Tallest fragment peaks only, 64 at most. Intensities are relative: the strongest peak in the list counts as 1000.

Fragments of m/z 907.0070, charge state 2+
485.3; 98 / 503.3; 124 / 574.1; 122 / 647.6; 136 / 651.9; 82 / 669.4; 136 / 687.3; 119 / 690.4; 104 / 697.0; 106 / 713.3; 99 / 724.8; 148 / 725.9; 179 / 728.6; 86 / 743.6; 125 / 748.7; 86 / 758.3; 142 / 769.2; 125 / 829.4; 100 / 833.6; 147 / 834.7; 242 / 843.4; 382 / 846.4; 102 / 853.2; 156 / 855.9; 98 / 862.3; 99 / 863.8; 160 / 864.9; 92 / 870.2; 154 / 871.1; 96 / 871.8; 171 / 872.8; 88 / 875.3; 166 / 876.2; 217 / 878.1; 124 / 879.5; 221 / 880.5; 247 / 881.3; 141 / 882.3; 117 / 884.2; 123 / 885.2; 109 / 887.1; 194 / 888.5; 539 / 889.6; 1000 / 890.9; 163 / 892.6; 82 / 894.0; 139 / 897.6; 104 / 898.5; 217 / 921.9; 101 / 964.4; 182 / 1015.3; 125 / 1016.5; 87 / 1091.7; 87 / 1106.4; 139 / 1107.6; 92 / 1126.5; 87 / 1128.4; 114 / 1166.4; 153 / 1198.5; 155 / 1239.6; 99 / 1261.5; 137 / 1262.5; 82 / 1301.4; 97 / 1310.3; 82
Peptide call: KKVEAELQEALANLEK [99%]
Monoisotopic mass: 1811.9993 Da | Share of listed intensity explained: 14% | Bonds covered: 7 of 15 | Order not shown by the fragments: K2-E4, A5-E6, L7-E9, N13-K16
Peak identities: b4 = 485.3 | y4 = 503.3 | y5 = 574.1 | y6-H2O = 669.4 | y6 = 687.3 | y7 = 758.3 | y15 2+ = 843.4 | b10 = 1126.5 | y10 = 1128.4 | b11 or y11-H2O = 1239.6

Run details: For digestion, trypsin was used. Fragmentation used: CID. MS2 resolution: low (0.5 m/z tolerance).